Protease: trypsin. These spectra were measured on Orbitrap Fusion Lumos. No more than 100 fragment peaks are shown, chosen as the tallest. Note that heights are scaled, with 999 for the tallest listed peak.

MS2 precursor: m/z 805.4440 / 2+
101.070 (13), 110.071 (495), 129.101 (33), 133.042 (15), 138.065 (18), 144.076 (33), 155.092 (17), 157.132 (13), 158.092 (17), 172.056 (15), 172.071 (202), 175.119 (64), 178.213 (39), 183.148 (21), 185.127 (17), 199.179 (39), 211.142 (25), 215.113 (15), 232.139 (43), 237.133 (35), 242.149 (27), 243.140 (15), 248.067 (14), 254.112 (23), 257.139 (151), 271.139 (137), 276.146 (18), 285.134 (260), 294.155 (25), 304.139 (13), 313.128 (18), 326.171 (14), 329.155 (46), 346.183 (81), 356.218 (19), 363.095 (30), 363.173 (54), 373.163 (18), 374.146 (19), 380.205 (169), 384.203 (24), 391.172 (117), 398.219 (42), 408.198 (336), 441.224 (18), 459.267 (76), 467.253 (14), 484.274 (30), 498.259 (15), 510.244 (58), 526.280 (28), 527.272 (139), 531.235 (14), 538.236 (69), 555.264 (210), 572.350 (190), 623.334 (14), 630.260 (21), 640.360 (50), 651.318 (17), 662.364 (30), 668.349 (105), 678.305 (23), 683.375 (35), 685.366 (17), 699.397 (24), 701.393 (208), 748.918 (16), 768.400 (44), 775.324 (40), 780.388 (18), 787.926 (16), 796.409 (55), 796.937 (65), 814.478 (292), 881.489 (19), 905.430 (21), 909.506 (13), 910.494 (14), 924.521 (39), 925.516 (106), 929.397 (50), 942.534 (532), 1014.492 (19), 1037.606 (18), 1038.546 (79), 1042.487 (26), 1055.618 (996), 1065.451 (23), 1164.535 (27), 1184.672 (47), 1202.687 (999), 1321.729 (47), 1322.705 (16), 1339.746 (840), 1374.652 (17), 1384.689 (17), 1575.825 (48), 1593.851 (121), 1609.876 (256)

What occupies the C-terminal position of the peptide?
R = arginine.

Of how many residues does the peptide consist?
Its length is 14 residues.

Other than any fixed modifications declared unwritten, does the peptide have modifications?
Nope.

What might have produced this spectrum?
NGVHFLQLELINGR, almost certain

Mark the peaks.
175.12 y1; 232.14 y2; 346.18 y3; 459.27 y4; 572.35 y5; 701.39 y6; 814.48 y7; 942.53 y8; 1055.62 y9; 1202.69 y10; 1339.75 y11; 172.07 b2; 271.14 b3; 408.20 b4; 555.26 b5; 668.35 b6; 796.41 b7; 158.09 y1-17; 215.11 y2-17; 329.16 y3-17; 924.52 y8-18; 925.52 y8-17; 1037.61 y9-18; 1184.67 y10-18; 1321.73 y11-18; 254.11 b3-17; 391.17 b4-17; 538.24 b5-17; 651.32 b6-17; 144.08 a2; 380.21 a4; 527.27 a5; 640.36 a6; 796.94 prec-17^2; 1609.88 prec; 237.13 internal-VH; 242.15 internal-LQ; 257.14 internal-HF-28; 285.13 internal-HF; 294.16 internal-GVH; 356.22 internal-LEL; 384.20 internal-VHF; 398.22 internal-HFL; 441.22 internal-GVHF; 484.27 internal-LQLE; 526.28 internal-HFLQ; 101.07 imm(Q); 110.07 imm(H)